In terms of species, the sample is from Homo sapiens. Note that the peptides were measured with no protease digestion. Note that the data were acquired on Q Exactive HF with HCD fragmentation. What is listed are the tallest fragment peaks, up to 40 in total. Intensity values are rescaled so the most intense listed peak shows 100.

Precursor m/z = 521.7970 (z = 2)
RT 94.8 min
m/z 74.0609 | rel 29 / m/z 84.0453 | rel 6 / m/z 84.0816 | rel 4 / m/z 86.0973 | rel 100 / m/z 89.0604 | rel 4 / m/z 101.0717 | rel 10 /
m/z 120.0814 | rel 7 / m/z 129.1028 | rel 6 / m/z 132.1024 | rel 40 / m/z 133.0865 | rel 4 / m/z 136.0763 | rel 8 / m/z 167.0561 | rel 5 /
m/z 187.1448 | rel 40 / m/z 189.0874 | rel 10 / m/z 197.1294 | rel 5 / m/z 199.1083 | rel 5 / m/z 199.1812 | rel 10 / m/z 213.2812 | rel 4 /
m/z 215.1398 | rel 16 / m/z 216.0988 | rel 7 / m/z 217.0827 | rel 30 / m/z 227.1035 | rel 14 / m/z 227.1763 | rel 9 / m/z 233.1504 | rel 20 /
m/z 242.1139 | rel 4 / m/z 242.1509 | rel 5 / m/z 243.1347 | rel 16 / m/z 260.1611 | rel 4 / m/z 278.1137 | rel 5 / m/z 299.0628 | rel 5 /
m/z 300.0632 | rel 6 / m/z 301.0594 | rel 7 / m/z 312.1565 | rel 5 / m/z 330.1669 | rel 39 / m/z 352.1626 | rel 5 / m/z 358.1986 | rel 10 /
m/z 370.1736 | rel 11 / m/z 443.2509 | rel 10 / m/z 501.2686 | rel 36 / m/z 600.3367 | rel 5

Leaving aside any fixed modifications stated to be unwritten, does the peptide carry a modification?
The answer is no.

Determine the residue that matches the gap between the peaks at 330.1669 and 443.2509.
Peak-to-peak difference 113.0840; matches leucine or isoleucine (L/I), residue mass 113.0841.

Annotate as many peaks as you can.
m/z 84.0453: immonium E-H2O
m/z 86.0973: immonium L/I
m/z 101.0717: immonium Q
m/z 132.1024: y1+
m/z 189.0874: a2+
m/z 197.1294: internal VP
m/z 199.1812: internal LL-CO
m/z 216.0988: internal SQ
m/z 217.0827: b2+
m/z 227.1763: internal LL
m/z 242.1139: internal PGS
m/z 242.1509: y2-H2O+
m/z 243.1347: y2-NH3+
m/z 260.1611: y2+
m/z 312.1565: b3-H2O+
m/z 330.1669: b3+
m/z 370.1736: internal PGSQ
m/z 443.2509: b4+
m/z 501.2686: y5+
m/z 600.3367: y6+

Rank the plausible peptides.
SELLVPGSQL (firm, 99%)

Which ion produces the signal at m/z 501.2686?
Peak m/z 501.2686 -> y5+: the last 5 residues (PGSQL), charge 1+.

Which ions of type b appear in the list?
b2, b3 and b4.

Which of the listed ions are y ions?
y1, y2, y5 and y6.

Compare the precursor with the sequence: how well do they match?
That is an error of +8.5 ppm, since the calculated m/z is 521.7926.